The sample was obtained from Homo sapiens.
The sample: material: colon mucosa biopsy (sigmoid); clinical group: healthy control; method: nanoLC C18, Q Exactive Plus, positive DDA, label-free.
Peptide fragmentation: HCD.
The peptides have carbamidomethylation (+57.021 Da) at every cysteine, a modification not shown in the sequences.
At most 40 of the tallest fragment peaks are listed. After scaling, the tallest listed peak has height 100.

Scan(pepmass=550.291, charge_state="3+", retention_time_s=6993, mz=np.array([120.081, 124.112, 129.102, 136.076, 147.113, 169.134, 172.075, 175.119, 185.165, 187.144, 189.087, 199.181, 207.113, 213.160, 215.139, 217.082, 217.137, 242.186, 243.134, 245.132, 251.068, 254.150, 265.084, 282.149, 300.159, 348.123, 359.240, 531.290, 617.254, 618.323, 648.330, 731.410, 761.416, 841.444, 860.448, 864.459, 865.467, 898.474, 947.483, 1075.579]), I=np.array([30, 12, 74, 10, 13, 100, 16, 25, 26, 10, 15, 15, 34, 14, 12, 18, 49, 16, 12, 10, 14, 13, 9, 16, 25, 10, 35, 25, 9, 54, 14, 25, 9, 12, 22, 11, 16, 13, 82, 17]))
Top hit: LMTDLKSEISGDLAR (confidence 0.99)
Calculated mass: 1647.8502 Da
Explained intensity: 38%
Cleavages seen: 9 of 14
Stretches of unproven order: L1-M2, T3-L5, G11-D12, L13-A14
Labelled peaks: {"y1": 175.119, "a2": 217.137, "b2": 245.132, "int(MTD)": 348.123, "y3": 359.240, "y5": 531.290, "y6": 618.323, "y7": 731.410, "y8": 860.448, "y9": 947.483, "y10": 1075.579}